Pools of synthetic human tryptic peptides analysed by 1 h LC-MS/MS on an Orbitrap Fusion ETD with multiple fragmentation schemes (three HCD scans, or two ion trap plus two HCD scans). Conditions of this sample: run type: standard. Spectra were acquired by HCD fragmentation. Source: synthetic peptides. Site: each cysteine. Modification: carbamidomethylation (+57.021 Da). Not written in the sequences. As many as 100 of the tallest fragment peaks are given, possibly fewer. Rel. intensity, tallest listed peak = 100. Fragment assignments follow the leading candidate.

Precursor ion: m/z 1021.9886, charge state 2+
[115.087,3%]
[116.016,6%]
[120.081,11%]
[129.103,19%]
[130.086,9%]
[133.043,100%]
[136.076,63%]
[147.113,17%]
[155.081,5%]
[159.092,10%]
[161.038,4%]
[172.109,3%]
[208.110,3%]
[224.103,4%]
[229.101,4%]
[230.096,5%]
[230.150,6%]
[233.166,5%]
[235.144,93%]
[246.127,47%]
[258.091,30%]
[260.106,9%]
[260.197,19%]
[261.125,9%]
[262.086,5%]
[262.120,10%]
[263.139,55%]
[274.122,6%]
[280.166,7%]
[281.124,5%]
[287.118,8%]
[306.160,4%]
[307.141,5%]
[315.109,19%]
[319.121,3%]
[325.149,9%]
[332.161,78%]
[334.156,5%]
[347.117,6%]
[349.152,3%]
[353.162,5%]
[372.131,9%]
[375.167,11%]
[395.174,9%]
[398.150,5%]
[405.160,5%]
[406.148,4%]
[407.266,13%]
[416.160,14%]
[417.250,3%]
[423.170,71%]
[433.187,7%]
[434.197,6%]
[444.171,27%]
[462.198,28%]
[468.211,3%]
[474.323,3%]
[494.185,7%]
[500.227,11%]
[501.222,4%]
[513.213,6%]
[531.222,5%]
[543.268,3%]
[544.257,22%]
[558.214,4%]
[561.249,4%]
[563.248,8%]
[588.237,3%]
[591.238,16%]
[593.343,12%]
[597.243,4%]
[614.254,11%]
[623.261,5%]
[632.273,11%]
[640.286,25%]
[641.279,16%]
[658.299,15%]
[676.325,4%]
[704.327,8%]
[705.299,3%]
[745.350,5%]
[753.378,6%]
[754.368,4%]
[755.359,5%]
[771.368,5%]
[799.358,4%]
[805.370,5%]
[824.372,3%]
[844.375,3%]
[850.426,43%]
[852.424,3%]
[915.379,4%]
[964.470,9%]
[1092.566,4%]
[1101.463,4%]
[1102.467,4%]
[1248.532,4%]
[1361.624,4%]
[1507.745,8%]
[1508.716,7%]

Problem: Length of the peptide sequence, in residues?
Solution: Number of residues: 16.

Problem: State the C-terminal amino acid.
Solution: K, lysine.

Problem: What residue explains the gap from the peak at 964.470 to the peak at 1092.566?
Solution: Measured gap 128.096 versus residue mass 128.095: a match to lysine (K).

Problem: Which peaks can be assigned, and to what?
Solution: y(1) 147.113 | y(2) 260.197 | y(3) 407.266 | y(4) 593.343 | y(5) 753.378 | y(6) 850.426 | y(7) 964.470 | y(8) 1092.566 | y(12)++ 754.368 | b(2) 263.139 | b(3) 423.170 | y(1)-H2O 129.103 | y(1)-NH3 130.086 | b(3)-H2O 405.160 | a(2) 235.144 | a(3) 395.174 | internal NPC 372.131 | internal PGCT 416.160 | internal PCW 444.171 | internal CWF 494.185 | internal KNPC 500.227 | internal PGCTK 544.257 | internal NPCW 558.214 | internal PCWF 591.238 | internal PGCTKN 658.299 | internal PCWFL 704.327 | immonium F 120.081 | immonium C(cam) 133.043 | immonium Y 136.076 | immonium W 159.092

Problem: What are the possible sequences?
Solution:
1. YVCIPGCTKNPCWFLK (prob. 99%)

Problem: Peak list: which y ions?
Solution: y1, y2, y3, y4, y5, y6, y7, y8 and y12.

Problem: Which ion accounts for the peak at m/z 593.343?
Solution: That's y(4) at m/z 593.343, in other words the last 4 residues (WFLK), charge 1+.

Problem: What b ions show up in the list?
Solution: b2 and b3.